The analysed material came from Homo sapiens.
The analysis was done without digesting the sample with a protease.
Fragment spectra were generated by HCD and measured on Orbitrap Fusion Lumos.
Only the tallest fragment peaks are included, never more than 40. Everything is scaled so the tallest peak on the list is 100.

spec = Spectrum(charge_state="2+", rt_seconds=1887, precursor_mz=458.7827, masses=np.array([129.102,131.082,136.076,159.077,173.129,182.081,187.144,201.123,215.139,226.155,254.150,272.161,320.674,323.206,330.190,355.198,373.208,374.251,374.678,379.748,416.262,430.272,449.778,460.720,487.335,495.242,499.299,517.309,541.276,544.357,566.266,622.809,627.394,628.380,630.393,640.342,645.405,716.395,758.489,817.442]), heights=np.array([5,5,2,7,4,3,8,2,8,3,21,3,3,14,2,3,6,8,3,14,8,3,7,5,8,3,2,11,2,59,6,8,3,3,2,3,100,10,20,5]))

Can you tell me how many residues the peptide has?
Number of residues: 9.

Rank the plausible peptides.
GTITGIARK (0.99)

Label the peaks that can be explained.
| m/z | ion |
|---|---|
| 129.10 | y1-H2O |
| 131.08 | a2 |
| 159.08 | b2 |
| 187.14 | int TI-CO |
| 215.14 | int TI |
| 254.15 | b3-H2O |
| 272.16 | b3 |
| 323.21 | y6++ |
| 355.20 | b4-H2O |
| 373.21 | b4 |
| 374.25 | y3 |
| 379.75 | y7++ |
| 430.27 | y8++ |
| 449.78 | parent-H2O++ |
| 487.34 | y4 |
| 544.36 | y5 |
| 627.39 | y6-H2O |
| 628.38 | y6-NH3 |
| 645.41 | y6 |
| 758.49 | y7 |

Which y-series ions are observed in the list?
y3, y4, y5, y6, y7 and y8.